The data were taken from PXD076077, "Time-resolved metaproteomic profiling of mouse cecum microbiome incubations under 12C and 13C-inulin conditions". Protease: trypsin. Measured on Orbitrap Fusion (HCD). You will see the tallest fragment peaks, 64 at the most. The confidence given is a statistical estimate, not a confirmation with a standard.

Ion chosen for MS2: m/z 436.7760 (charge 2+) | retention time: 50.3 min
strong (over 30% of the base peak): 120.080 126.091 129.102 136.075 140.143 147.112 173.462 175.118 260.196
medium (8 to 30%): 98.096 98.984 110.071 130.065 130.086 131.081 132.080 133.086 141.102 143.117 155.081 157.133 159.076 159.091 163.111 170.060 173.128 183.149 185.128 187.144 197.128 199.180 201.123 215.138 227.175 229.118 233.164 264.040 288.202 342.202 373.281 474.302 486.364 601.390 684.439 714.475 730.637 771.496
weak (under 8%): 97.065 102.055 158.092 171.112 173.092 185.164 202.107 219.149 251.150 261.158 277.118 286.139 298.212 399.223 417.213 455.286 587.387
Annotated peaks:
147.112 y(1) +K
260.196 y(2) +L
373.281 y(3) +L
486.364 y(4) +I
601.390 y(5) +D
714.475 y(6) +L
771.496 y(7) +G
159.076 b(2) +TG
129.102 y(1)-H2O
130.086 y(1)-NH3
131.081 a(2)
286.139 GLD internal
342.202 LDI internal
399.223 GLDI internal
455.286 LDIL internal
Interpretation: TGLDILLK - 99%
Modifications: none | Formula: C40H73N9O12 | Calculated mass: 871.5379 Da | Explained intensity: 30% | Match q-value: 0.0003